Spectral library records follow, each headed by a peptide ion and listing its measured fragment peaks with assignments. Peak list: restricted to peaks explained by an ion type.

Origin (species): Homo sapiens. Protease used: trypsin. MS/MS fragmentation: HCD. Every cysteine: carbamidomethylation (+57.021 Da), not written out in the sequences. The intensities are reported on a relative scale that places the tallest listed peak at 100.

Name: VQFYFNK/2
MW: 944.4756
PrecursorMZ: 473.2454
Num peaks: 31
120.081 18 immonium F
129.102 25 y1-H2O+
130.086 5 y1-NH3+
136.076 20 immonium Y
147.113 11 y1+
200.140 5 a2+
211.108 35 b2-NH3+
228.134 57 b2+
234.123 2 FN-CO internal
243.145 5 y2-H2O+
244.129 12 y2-NH3+
248.139 3 QF-CO internal
261.155 49 y2+
262.118 7 FN internal
276.134 3 QF internal
283.144 27 FY-CO internal
286.146 2 y4++
311.139 33 FY internal
375.202 6 b3+
390.211 2 y3-H2O+
391.197 9 y3-NH3+
408.224 53 y3+
425.180 4 YFN internal
439.196 5 QFY internal
458.205 8 FYF internal
554.262 3 y4-NH3+
571.287 32 y4+
701.328 5 y5-NH3+
718.355 100 y5+
829.387 37 y6-NH3+
846.413 16 y6+
How sure: high

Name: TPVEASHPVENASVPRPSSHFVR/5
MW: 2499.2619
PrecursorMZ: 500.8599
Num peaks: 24
110.072 61 immonium H
120.081 41 immonium F
171.113 25 a2+
175.119 37 y1+
199.108 12 b2+
274.187 14 y2+
421.256 29 y3+
459.734 20 b9++
480.650 33 y22^5
480.851 49 y22^5 iso1
481.051 28 y22^5 iso2
481.251 12 y22^5 iso3
541.797 100 y9++
591.332 22 y10++
593.649 23 y16+++
634.847 47 y11++
670.365 15 y12++
727.389 17 y13++
727.887 20 y13++ iso1
735.038 13 y20+++
735.375 24 y20+++ iso1
791.909 33 y14++
841.442 19 y15++
889.970 55 y16++
How sure: high